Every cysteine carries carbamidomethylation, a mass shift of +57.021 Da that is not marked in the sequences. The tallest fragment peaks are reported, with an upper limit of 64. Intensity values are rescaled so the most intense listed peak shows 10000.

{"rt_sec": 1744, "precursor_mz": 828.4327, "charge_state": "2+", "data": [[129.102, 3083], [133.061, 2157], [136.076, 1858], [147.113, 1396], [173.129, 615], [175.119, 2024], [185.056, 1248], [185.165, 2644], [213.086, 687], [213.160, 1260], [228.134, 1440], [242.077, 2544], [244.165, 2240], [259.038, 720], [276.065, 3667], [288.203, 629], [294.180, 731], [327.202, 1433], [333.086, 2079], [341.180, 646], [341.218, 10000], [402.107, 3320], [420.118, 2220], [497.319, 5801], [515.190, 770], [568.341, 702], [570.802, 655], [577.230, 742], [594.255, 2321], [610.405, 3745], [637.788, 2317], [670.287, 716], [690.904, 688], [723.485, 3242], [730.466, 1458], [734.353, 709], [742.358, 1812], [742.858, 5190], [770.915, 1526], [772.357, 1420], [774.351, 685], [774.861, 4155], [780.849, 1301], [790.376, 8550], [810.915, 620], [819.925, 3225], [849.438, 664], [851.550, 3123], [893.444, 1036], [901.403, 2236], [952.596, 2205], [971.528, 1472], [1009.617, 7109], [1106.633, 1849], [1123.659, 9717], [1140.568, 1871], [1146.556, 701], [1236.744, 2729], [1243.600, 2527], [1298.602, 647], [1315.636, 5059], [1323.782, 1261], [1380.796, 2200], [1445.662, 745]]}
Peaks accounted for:
ion	m/z
y1-H2O	129.102
y1	147.113
LN internal	228.134
y2	244.165
b2	276.065
b3	333.086
y3	341.218
b4-H2O	402.107
b4	420.118
y4	497.319
b5-H2O	515.190
y5	610.405
y13(2+)	690.904
y6	723.485
y14(2+)	770.915
parent-NH3(2+)	819.925
y7	851.550
y8	952.596
y9	1009.617
y10-NH3	1106.633
y10	1123.659
y11	1236.744
b12-NH3	1298.602
b12	1315.636
y12	1323.782
y13	1380.796
Top hit: DCGSLNGTQILRPPK (confident)
Mods: only the fixed ones
Elemental formula: C69H118N22O23S
Calculated monoisotopic mass: 1654.8461 Da
Error: +2.9 ppm
Share of listed intensity explained: 57%
Bond coverage: 14 of 14
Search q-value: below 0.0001
Protein: Mediator of DNA damage checkpoint protein 1 (MDC1, Q14676)
Protein's organism: Homo sapiens
Neutral mass: 1654.851 Da
Stretches of unproven order: none

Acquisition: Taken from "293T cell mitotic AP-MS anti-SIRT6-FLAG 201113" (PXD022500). The sample material stems from Homo sapiens. Conditions of this sample: strain: HEK293T; material: cells; treatment: paclitaxel (mitotic arrest); time: mitosis; medium: DMEM with 10% fetal bovine serum; extract: anti-FLAG immunoprecipitation, in-gel digest. Proteins were cut into peptides with trypsin. Fragment spectra were generated by HCD and measured on Q Exactive HF.